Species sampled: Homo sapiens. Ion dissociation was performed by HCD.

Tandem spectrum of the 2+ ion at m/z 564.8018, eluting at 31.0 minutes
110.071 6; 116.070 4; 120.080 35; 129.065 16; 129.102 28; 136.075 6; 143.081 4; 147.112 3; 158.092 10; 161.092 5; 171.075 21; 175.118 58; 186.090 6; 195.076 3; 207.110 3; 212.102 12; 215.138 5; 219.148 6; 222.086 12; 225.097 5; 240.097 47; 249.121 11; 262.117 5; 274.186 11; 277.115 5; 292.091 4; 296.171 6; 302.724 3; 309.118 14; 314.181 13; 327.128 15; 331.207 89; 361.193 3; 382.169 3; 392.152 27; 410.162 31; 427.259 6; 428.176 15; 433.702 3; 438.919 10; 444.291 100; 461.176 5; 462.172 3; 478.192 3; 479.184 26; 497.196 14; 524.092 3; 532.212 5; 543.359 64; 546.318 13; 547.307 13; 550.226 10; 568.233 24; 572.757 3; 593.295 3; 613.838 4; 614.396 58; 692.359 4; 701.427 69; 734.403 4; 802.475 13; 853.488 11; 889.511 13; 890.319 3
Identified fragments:
- y1+, 175.118
- y2+, 274.186
- y3+, 331.207
- y4+, 444.291
- y5+, 543.359
- y6+, 614.396
- y7+, 701.427
- y8+, 802.475
- y9+, 889.511
- b2+, 240.097
- b3+, 327.128
- b4+, 428.176
- y1-NH3+, 158.092
- y3-NH3+, 314.181
- b2-H2O+, 222.086
- b3-H2O+, 309.118
- b4-H2O+, 410.162
- b5-H2O+, 497.196
- b6-H2O+, 568.233
- a2+, 212.102
Leading candidate: [-17.0265]-QQSTSAVIGVR, 99%
Explained intensity: 66% | From protein: Inositol hexakisphosphate kinase 2 (IP6K2, Q9UHH9) | Organism: Homo sapiens | Precursor neutral mass: 1127.589 Da | Stretches of unproven order: Q1-Q2